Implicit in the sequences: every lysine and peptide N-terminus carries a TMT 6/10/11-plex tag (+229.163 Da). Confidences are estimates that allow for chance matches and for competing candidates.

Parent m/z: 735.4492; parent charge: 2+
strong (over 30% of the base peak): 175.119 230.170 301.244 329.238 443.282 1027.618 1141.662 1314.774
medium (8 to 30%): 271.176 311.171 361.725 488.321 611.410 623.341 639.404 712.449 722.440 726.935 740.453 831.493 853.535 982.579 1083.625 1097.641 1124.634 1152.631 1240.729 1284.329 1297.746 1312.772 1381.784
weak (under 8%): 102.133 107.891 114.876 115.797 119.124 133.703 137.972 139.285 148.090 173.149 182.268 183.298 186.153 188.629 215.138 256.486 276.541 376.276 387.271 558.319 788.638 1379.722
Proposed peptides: {"VNPVTLETVLR": 0.99}
Molecular formula: C63[13C]4H117N16[15N]O19
Cleavages seen: 8 of 10
Residues the ladder does not order: P3-V4, V9-L10
Ion assignments: y1 = 175.119, int. TL = 215.138, intact tag = 230.170, y2-NH3 = 271.176, a1 = 301.244, int. NPV = 311.171, b1 = 329.238, y3 = 387.271, b2 = 443.282, y4 = 488.321, a4 = 611.410, b4 = 639.404, b5-H2O = 722.440, precursor-NH3++ = 726.935, b5 = 740.453, y7 = 831.493, b6 = 853.535, b7 = 982.579, y9 = 1027.618, b8 = 1083.625, y10-NH3 = 1124.634, y10 = 1141.662

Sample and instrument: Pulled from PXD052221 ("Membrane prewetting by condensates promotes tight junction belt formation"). Derived from Canis lupus familiaris. Conditions of this sample: strain: MDCK-II. The peptides result from digestion with trypsin. Acquisition instrument: Orbitrap Fusion Lumos.